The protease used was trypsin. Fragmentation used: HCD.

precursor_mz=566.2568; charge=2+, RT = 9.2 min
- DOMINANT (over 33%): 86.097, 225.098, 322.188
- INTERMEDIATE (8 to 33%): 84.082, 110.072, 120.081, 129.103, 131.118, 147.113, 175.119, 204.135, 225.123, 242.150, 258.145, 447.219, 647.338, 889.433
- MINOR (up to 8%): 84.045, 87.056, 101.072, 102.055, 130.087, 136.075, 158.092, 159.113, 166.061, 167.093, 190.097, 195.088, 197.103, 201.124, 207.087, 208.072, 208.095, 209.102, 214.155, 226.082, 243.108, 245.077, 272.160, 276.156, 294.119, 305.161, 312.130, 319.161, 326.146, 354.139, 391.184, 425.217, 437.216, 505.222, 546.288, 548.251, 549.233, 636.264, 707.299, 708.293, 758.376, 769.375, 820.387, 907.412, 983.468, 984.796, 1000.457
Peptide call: SHSIAMNDEK (confidence 90%)
Calculated mass: 1130.5026 Da | Share of listed intensity explained: 40% | Cleavages seen: 8 of 9 | Observed mass: 1130.499 Da
Fragment assignments: immonium E-H2O at 84.045, immonium K-NH3 at 84.082, immonium L/I at 86.097, immonium N at 87.056, immonium E at 102.055, immonium H at 110.072, y1-H2O at 129.103, y1-NH3 at 130.087, y1 at 147.113, a2 at 197.103, b2-H2O at 207.087, b2 at 225.098, y2-H2O at 258.145, internal SIA at 272.160, y2 at 276.156, b3-H2O at 294.119, b3 at 312.130, y3 at 391.184, b4 at 425.217, y4 at 505.222, y5 at 636.264, y6 at 707.299, y7 at 820.387, y8 at 907.412
Probably co-isolated: LQNQTVGADGK, 2+, precursor 565.79. Ions: y2 at 204.135, b2 at 242.150, y3 at 319.161, y5 at 447.219, y6 at 546.288, y7 at 647.338, y9 at 889.433